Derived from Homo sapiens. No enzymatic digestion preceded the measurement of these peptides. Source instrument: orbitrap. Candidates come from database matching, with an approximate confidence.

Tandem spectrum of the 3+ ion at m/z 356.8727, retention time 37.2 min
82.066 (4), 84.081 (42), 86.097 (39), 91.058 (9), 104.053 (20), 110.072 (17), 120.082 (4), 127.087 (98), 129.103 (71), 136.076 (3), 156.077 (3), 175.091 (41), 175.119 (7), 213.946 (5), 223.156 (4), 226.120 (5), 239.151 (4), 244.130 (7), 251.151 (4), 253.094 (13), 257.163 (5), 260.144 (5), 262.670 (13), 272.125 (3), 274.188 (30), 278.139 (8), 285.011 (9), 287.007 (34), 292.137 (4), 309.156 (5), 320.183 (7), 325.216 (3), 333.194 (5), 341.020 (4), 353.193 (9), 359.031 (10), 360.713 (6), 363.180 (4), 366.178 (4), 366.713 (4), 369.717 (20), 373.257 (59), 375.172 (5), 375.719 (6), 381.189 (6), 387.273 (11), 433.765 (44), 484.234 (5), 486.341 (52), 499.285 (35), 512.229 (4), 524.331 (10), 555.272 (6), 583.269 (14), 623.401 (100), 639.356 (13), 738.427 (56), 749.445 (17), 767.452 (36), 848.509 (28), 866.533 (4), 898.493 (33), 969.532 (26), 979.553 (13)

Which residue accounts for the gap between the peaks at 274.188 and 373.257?
gap=99.069; residue=valine (V); residue mass=99.068

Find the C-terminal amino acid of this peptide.
Valine (V)

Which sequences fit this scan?
AMKDHIVRV
Confidence in the match: almost certain

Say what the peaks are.
84.081 Imm-K-NH3, 86.097 Imm-L/I, 104.053 Imm-M, 110.072 Imm-H, 175.091 a2, 223.156 internal HI-CO, 244.130 internal KD, 251.151 internal HI, 253.094 internal DH, 257.163 y2-NH3, 260.144 internal MK, 274.188 y2, 292.137 b5++, 333.194 y8+++, 360.713 y6-H2O++, 366.178 internal DHI, 369.717 y6++, 373.257 y3, 375.172 internal MKD, 381.189 internal KDH, 433.765 y7++, 486.341 y4, 499.285 y8++, 512.229 internal MKDH, 555.272 a5, 583.269 b5, 623.401 y5, 738.427 y6, 848.509 y7-H2O, 979.553 y8-H2O